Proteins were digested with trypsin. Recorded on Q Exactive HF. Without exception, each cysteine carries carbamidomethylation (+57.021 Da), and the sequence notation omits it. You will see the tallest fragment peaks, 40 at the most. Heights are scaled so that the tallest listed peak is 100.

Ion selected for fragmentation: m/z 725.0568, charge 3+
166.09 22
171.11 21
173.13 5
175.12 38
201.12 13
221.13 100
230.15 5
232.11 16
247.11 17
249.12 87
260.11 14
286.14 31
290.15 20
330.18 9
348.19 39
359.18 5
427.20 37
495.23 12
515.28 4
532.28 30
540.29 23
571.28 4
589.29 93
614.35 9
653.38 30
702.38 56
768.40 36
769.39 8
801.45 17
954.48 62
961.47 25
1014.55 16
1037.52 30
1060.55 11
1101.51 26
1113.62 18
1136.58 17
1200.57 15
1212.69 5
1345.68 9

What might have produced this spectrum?
- GIDLTVTKGEVVCVIGPSGSGK, very strong

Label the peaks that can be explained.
[(589.29, "y7"), (702.38, "y8"), (348.19, "y4"), (286.14, "b3"), (532.28, "y6"), (961.47, "y10"), (166.09, "y4-NH3++"), (171.11, "b2"), (1113.62, "b11"), (801.45, "y9"), (1014.55, "b10"), (1060.55, "y11"), (1345.68, "y14"), (330.18, "y4-H2O"), (1212.69, "b12"), (359.18, "int(VVC)"), (571.28, "y7-H2O")]